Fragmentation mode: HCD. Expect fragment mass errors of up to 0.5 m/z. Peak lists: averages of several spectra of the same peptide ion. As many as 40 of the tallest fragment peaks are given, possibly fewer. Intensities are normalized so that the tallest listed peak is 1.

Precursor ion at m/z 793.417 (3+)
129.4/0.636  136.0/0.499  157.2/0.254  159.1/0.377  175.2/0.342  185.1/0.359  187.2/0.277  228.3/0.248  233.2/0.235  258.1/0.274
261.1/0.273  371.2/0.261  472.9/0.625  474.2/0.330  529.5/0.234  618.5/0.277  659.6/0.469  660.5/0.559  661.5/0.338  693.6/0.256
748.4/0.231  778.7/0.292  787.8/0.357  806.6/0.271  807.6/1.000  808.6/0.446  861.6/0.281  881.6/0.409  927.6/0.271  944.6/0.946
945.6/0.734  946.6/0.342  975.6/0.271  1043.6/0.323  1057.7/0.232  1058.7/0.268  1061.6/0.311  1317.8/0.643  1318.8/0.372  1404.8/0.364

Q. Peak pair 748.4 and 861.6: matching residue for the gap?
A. Delta = 113.2; match: leucine or isoleucine (L/I) (residue mass 113.1).

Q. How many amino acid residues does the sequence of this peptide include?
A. Peptide length = 22 residues.

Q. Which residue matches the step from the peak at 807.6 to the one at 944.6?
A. The separation is 137.0, consistent with histidine (H) at residue mass 137.1.

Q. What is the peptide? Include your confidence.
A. KADSASTSLLSPYLHFGELSVR
Confidence: 99%

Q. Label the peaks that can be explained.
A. 807.6 (y7); 944.6 (y8); 1317.8 (y11); 472.9 (y8^2); 660.5 (y6); 136.0 (immonium Y); 659.6 (y11^2); 808.6 (y7 isotope); 1318.8 (y11 isotope); 1404.8 (y12); 787.8 (prec-18^3); 175.2 (y1); 474.2 (y4); 1061.6 (b11); 861.6 (b9); 927.6 (y8-17); 157.2 (y1-18); 228.3 (b5-18^2); 529.5 (y9^2); 1057.7 (y9); 748.4 (b8)

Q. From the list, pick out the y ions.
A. y1, y4, y6, y7, y8, y9, y11 and y12.

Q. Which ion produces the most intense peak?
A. m/z 807.6 = y7; the last 7 residues (FGELSVR), charge 1+.

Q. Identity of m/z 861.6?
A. The signal at m/z 861.6 is annotated b9: the first 9 residues (KADSASTSL), charge 1+.